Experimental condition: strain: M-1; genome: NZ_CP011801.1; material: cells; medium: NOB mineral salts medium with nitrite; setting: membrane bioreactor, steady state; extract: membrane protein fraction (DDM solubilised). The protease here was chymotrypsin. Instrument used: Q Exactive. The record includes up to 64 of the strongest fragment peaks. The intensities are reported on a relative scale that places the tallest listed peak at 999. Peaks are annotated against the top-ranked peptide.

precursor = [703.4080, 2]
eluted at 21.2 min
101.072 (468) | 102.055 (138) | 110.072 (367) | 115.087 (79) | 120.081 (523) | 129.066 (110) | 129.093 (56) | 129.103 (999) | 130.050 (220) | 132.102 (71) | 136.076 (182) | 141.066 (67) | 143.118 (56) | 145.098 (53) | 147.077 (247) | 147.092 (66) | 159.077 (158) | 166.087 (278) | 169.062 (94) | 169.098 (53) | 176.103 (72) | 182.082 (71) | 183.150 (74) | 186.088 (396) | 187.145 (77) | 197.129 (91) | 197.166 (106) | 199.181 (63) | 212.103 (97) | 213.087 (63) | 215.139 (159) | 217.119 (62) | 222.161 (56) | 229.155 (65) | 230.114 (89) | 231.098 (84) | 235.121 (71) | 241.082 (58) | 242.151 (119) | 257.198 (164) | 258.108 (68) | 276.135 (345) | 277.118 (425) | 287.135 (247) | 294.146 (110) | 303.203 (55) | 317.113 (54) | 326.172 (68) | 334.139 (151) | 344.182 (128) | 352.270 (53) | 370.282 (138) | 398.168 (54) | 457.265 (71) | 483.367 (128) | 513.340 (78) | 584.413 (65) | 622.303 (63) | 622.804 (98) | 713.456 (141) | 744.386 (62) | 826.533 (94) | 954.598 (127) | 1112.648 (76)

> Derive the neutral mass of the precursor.
It comes to 1404.801 Da, via (m/z − 1.00728) × 2.

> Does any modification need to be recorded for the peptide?
Modifications to report: none.

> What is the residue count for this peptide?
Length: 12 residues.

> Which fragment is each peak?
166.087: y1
294.146: y2
257.198: b2
370.282: b3
483.367: b4
584.413: b5
713.456: b6
826.533: b7
954.598: b8
276.135: y2-H2O
277.118: y2-NH3
334.139: y3-NH3
352.270: b3-H2O
287.135: int. QTG
326.172: int. LTE-H2O
344.182: int. LTE
457.265: int. ILTE
101.072: Q immonium
102.055: E immonium
120.081: F immonium

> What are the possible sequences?
KKILTEIQTGQF [0.99]

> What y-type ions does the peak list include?
y1 and y2.

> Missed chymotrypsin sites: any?
The chain stayed uncut after L4, which makes 1.

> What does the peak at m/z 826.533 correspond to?
The ion b7 accounts for m/z 826.533: the first 7 residues (KKILTEI), charge 1+.